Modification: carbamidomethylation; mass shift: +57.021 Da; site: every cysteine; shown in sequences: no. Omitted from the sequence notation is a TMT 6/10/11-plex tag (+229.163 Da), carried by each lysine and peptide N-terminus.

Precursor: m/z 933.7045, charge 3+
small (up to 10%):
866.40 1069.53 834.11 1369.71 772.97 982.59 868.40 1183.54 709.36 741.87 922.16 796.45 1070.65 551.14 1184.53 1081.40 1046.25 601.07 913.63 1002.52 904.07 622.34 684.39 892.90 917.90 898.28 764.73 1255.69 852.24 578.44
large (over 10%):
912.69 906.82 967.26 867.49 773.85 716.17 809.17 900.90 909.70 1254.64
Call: YESYGM[+15.9949]HSDDDANSDASSACSER
Conf.: 99%
Also possible: -
Mods: oxidation on M6
Calculated mass: 2798.0871 Da
Mass error: +1.6 ppm
Explained intensity: 65%
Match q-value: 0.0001
Source protein: CLIP-associating protein 2 (CLASP2, O75122)
Protein's organism: Homo sapiens
Precursor neutral mass: 2798.092 Da
Peak annotations: 601.07 = b8^2, 622.34 = y5, 709.36 = y6, 716.17 = b10^2, 796.45 = y7, 809.17 = b12^2, 867.49 = y8, 868.40 = y8+i, 909.70 = b14^2, 912.69 = y17^2, 967.26 = b15^2, 982.59 = y9, 1002.52 = b16^2, 1046.25 = b17^2, 1069.53 = y10, 1070.65 = y10+i, 1183.54 = y11, 1184.53 = y11+i, 1254.64 = y12, 1255.69 = y12+i, 1369.71 = y13

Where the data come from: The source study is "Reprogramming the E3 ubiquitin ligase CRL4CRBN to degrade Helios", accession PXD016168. Origin (species): Homo sapiens. The sample: run type: fraction series; strain: Jurkat; material: cells; health: T-cell acute lymphoblastic leukemia cell line; time: 4 hours; tmt channels: vehicle (DMSO) x3, ALV1 1 µM, ALV2 1 µM; fraction: 21. Cleavage enzyme: trypsin. MS2 spectra: CID, acquired on Orbitrap Fusion Lumos. Expect fragment mass errors of up to 0.5 m/z.